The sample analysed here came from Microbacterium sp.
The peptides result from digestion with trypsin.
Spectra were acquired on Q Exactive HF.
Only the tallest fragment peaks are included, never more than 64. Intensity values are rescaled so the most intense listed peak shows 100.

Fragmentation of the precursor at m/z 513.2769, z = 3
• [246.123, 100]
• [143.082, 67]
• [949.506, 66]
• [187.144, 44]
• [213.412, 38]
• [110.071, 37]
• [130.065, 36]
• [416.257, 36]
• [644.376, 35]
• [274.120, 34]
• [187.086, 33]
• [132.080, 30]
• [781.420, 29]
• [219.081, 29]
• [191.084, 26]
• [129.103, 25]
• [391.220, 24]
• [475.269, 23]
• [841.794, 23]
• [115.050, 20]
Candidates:
1) SWTITPAHIDGLAR: 0.90
Modified residues: none; Chemical formula: C69H108N20O20; Calculated monoisotopic mass: 1536.8049 Da; Share of listed intensity explained: 51%; Order not shown by the fragments: S1-W2, T3-T5, P6-A7, I9-D10, G11-R14
Peak labels: a2 (246.12), y9 (949.51), immonium H (110.07), y4 (416.26), y6 (644.38), b2 (274.12), y7 (781.42), y7 2+ (391.22), y9 2+ (475.27)